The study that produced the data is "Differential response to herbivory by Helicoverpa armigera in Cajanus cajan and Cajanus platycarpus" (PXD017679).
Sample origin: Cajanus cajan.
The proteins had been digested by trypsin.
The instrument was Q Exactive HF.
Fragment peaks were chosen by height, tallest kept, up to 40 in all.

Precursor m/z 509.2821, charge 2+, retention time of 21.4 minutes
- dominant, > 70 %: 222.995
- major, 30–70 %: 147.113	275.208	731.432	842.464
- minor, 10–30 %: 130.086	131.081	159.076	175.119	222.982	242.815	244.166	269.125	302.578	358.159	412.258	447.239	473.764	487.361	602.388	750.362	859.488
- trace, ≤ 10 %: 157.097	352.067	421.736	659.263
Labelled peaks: 147.113 [y1] | 275.208 [y2] | 487.361 [y4] | 602.388 [y5] | 731.432 [y6] | 859.488 [y7] | 473.764 [y8 2+] | 159.076 [b2] | 130.086 [y1-NH3] | 842.464 [y7-NH3] | 421.736 [y7-NH3 2+] | 269.125 [b3-H2O] | 131.081 [a2] | 358.159 [internal EDL]
Rank 1: ASQEDLVKK
Certainty: secure
PTMs: none
Monoisotopic mass: 1016.5502 Da
Protein: Ferredoxin--nitrite reductase, chloroplastic (KK1_046628, A0A151UD23)
Protein positions: 356-364
Organism: Cajanus cajan
Observed mass: 1016.550 Da
Order taken from the database: L6-V7